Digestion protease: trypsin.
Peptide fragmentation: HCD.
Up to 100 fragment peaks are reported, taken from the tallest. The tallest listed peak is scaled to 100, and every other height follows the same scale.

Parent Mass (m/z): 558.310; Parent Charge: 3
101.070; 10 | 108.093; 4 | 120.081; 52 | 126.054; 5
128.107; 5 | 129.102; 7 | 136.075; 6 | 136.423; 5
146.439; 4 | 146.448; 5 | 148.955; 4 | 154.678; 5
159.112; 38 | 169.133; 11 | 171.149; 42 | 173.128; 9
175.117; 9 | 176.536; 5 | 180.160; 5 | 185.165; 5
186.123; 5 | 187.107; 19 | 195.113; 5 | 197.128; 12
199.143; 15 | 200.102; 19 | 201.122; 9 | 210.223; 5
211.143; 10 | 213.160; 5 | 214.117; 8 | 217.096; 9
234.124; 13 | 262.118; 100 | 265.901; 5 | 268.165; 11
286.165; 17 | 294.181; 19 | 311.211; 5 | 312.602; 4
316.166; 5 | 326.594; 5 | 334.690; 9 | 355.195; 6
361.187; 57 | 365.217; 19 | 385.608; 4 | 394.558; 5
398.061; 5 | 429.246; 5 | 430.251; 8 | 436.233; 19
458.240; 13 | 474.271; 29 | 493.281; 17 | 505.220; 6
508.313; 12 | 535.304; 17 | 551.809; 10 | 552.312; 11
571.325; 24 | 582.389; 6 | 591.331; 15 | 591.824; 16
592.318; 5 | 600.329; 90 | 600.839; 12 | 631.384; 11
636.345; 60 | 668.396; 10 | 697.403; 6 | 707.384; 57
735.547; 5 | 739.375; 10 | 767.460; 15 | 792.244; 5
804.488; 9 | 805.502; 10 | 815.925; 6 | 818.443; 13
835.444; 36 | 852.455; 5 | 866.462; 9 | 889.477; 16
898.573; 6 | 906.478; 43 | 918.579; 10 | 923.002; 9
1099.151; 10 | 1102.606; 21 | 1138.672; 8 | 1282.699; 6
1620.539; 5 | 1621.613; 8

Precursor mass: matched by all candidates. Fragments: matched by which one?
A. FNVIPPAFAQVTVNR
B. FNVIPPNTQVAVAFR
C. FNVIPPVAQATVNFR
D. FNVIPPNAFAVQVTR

Answer C: FNVIPPVAQATVNFR. Match counts for b and y ions: 8 for A, 8 for B, 15 for C and 8 for D.

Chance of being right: 0.99
Fragment annotation: b2 = 262.118; y11^2+ = 600.329; y5 = 636.345; y6 = 707.384; b3 = 361.187; imm. F = 120.081; y8 = 906.478; y7 = 835.444; b4 = 474.271; b5 = 571.325; y10 = 1102.606; y3 = 436.233; PPVA internal = 365.217; AQ internal = 200.102; PPV internal = 294.181; y4 = 535.304; PPVAQ internal = 493.281; y11-NH3^2+ = 591.824; b7 = 767.460; y11-H2O^2+ = 591.331; a2 = 234.124; PV internal = 197.128; PV-CO internal = 169.133; PVA internal = 268.165; prec-H2O^3+ = 552.312; IP internal = 211.143; y10^2+ = 551.809; imm. Q = 101.070; TV-CO internal = 173.128; TV internal = 201.122; y1 = 175.117; NV internal = 214.117; y13-H2O^2+ = 697.403; PP internal = 195.113; NV-CO internal = 186.123; VI internal = 213.160; VI-CO internal = 185.165